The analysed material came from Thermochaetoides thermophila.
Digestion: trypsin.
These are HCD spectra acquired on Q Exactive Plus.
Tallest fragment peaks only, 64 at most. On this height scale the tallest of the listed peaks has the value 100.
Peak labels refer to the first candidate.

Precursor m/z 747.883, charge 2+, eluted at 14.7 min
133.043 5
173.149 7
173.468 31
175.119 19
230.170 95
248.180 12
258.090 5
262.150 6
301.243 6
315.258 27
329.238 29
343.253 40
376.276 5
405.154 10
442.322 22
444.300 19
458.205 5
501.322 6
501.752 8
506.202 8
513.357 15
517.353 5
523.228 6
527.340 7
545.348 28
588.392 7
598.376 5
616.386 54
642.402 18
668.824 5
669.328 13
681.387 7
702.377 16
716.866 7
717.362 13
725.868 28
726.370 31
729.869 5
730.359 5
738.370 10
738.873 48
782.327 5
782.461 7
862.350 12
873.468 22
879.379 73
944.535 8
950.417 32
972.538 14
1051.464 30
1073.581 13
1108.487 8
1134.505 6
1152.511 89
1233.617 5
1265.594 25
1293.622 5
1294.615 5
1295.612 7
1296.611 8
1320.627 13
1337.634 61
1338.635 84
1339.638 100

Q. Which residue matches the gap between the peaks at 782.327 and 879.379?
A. Subtraction gives 97.052, which matches the residue mass of proline (P) (97.053).

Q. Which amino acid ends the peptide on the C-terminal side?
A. R = arginine.

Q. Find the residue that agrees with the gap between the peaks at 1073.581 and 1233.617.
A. Subtraction gives 160.036, which matches the residue mass of cysteine (C) with carbamidomethylation (160.031).

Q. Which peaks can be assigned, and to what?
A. 175.119 = y1, 262.150 = y2, 523.228 = y4, 782.327 = y6, 879.379 = y7, 950.417 = y8, 1051.464 = y9, 1152.511 = y10, 343.253 = b1, 444.300 = b2, 545.348 = b3, 616.386 = b4, 873.468 = b6, 972.538 = b7, 1073.581 = b8, 1233.617 = b9, 405.154 = y3-NH3, 506.202 = y4-NH3, 862.350 = y7-NH3, 1134.505 = y10-H2O, 527.340 = b3-H2O, 598.376 = b4-H2O, 315.258 = a1, 517.353 = a3, 588.392 = a4, 944.535 = a7, 738.873 = prec-H2O++, 258.090 = int(PC[Carbamidomethyl]), 458.205 = int(PC[Carbamidomethyl]VT), 133.043 = immonium C(cam), 230.170 = whole tag

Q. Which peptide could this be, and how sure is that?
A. {"[TMT6plex]-LTTAPC[Carbamidomethyl]VTC[Carbamidomethyl]SR": "near certain"}